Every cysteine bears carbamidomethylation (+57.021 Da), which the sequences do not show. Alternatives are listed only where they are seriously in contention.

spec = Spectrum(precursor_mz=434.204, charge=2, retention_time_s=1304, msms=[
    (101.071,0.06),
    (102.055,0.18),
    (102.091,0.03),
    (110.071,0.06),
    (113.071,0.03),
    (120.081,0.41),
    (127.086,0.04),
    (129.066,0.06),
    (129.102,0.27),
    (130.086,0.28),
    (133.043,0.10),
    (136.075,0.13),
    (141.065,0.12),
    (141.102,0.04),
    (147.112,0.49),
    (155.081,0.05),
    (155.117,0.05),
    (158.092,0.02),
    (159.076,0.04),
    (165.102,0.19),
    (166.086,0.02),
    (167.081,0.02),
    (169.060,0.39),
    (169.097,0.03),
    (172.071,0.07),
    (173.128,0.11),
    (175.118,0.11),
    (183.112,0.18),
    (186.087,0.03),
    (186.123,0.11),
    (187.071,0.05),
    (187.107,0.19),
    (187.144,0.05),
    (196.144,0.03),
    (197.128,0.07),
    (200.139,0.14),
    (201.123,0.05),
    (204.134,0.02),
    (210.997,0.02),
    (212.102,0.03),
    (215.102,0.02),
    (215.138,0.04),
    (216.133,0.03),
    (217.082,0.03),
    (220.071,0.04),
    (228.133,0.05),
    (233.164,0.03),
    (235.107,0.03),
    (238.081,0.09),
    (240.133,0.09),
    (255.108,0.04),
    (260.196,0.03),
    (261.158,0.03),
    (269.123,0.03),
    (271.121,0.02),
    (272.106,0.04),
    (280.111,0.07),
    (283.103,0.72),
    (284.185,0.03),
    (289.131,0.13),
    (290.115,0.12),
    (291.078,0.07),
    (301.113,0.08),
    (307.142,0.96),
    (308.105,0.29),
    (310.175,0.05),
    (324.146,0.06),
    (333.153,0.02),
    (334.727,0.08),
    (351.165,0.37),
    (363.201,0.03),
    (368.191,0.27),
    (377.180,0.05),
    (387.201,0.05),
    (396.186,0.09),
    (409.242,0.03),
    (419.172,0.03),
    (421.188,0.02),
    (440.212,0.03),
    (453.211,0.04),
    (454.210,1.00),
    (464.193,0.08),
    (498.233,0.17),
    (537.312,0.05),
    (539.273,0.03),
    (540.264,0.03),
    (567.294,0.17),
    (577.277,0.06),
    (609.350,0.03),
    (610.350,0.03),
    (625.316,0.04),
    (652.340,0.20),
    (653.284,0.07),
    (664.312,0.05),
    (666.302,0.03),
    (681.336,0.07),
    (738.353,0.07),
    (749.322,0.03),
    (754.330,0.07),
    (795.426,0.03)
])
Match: EGNIFCK
Probability correct: 0.99
PTMs: only the fixed ones
Elemental formula: C37H58N10O12S
Bond coverage: 6 of 6
Protein match: Cysteine and glycine-rich protein 2-like (LOC116288088, A0A6P8HDN9)
Measured neutral mass: 866.393 Da
Assigned peaks: 454.210 y3 | 307.142 y2 | 283.103 b3-H2O | 147.112 y1 | 120.081 immonium F | 169.060 b2-H2O | 308.105 internal FC | 130.086 y1-NH3 | 129.102 y1-H2O | 102.055 a1 | 567.294 y4 | 200.139 internal NI-CO | 289.131 y2-H2O | 290.115 y2-NH3 | 133.043 immonium C(cam) | 396.186 b4-H2O | 301.113 b3 | 738.353 y6 | 172.071 internal GN | 280.111 internal FC-CO | 681.336 y5 | 664.312 y5-NH3 | 187.071 b2 | 228.133 internal NI | 159.076 a2 | 233.164 internal IF-CO | 261.158 internal IF | 421.188 internal IFC

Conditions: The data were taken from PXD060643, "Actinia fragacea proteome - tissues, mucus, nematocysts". The sample was obtained from Actinia fragacea. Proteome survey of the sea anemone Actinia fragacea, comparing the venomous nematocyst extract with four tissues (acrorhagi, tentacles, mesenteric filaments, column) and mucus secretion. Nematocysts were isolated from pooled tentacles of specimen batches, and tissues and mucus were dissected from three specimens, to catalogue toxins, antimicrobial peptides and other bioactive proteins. Sample details: extract: SDT buffer protein extract, trypsin digest. Digestion enzyme: trypsin. Instrument: Q Exactive HF (fragmentation by HCD).